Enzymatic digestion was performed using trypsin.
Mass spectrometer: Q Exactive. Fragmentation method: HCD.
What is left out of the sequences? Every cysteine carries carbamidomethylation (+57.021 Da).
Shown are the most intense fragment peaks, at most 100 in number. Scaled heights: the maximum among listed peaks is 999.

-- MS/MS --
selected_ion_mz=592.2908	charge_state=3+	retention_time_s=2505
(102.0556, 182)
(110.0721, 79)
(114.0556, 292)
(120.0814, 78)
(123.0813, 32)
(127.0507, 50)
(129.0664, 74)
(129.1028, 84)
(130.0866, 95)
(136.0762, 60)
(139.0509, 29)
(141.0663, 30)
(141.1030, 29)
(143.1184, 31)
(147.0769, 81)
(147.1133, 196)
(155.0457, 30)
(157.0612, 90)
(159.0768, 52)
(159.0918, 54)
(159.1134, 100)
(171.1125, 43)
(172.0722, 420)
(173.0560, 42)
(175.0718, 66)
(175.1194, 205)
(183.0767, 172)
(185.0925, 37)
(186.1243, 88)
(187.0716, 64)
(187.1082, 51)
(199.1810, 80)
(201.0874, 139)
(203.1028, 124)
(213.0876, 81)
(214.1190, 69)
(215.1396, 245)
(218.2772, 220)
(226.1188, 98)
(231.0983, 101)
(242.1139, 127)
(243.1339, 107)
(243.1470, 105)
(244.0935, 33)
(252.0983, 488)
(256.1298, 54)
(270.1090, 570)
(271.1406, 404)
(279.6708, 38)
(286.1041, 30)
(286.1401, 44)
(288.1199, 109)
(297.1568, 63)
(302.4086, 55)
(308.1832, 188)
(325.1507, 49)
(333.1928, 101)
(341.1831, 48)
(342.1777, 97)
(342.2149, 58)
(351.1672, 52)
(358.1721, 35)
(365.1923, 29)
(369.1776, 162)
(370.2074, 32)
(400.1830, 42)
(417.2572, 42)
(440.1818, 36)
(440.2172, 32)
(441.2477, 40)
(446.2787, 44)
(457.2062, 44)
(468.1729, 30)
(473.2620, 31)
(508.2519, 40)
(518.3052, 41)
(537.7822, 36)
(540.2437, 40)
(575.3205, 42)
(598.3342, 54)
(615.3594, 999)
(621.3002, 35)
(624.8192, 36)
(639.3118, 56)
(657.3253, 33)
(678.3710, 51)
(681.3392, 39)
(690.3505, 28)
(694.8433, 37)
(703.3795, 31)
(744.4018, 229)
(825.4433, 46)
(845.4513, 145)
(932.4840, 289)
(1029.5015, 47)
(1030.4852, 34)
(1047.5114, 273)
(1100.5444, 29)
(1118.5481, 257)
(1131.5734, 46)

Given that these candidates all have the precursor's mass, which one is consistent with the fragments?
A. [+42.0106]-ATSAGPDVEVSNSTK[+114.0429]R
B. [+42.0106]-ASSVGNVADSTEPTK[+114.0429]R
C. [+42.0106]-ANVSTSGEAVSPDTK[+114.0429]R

Choice B ([+42.0106]-ASSVGNVADSTEPTK[+114.0429]R).

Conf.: confident
Identified fragments:
175.1194	y1
417.2572	y2
518.3052	y3
615.3594	y4
308.1832	y4^2
744.4018	y5
845.4513	y6
932.4840	y7
1047.5114	y8
1118.5481	y9
694.8433	y12^2
114.0556	b1
201.0874	b2
288.1199	b3
657.3253	b7
598.3342	y4-NH3
1029.5015	y8-H2O
1030.4852	y8-NH3
1100.5444	y9-H2O
183.0767	b2-H2O
270.1090	b3-H2O
369.1776	b4-H2O
540.2437	b6-H2O
639.3118	b7-H2O
143.1184	VA-CO internal
147.0769	SS-CO internal
157.0612	SS-H2O internal
159.0768	AD-CO internal
159.1134	SV-CO internal
171.1125	VA internal
172.0722	GN internal
175.0718	SS internal
186.1243	NV-CO internal
187.0716	AD internal
187.1082	SV internal
203.1028	TE-CO internal
213.0876	TE-H2O internal
214.1190	NV internal
231.0983	TE internal
271.1406	VGN internal
286.1401	VAD internal
342.1777	GNVA internal
358.1721	SVGN internal
370.2074	VGNV internal
400.1830	NVAD internal
441.2477	PTK[+114.0429] internal
102.0556	immonium E